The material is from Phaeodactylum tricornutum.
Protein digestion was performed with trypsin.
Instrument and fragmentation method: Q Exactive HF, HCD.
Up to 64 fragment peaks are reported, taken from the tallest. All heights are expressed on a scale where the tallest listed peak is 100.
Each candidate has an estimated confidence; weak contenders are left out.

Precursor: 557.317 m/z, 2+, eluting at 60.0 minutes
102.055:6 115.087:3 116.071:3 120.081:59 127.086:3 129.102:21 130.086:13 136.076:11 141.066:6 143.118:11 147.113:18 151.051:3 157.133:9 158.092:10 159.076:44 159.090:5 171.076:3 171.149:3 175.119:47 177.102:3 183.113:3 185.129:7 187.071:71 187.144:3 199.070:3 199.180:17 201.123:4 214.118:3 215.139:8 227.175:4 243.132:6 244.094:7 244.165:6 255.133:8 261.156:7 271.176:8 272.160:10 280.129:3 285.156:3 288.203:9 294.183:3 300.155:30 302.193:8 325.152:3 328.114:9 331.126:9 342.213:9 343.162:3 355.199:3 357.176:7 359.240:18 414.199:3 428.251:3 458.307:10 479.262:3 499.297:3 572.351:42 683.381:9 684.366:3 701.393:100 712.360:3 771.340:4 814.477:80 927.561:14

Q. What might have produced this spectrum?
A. {"DALLENVAIR": 0.99}

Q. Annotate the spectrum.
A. imm(E) 102.06, AL-CO internal 157.13, y(1)-NH3 158.09, a(2) 159.08, y(1) 175.12, AL internal 185.13, b(2) 187.07, LL-CO internal 199.18, NV internal 214.12, LE-CO internal 215.14, LL internal 227.18, LE internal 243.13, EN internal 244.09, y(2)-NH3 271.18, a(3) 272.16, NVA internal 285.16, y(2) 288.20, b(3) 300.16, ENV-H2O internal 325.15, y(3)-NH3 342.21, ENV internal 343.16, LEN internal 357.18, y(3) 359.24, ENVA internal 414.20, y(4) 458.31, y(5) 572.35, y(6)-H2O 683.38, y(6)-NH3 684.37, y(6) 701.39, y(7) 814.48, y(8) 927.56

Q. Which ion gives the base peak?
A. The ion at m/z 701.393 is y(6), corresponding to the last 6 residues (ENVAIR), charge 1+.

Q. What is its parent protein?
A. phosphoenolpyruvate carboxykinase (ATP) (ptpepck, F1SXA3), residues 377 to 386.

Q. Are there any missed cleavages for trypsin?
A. Zero missed sites.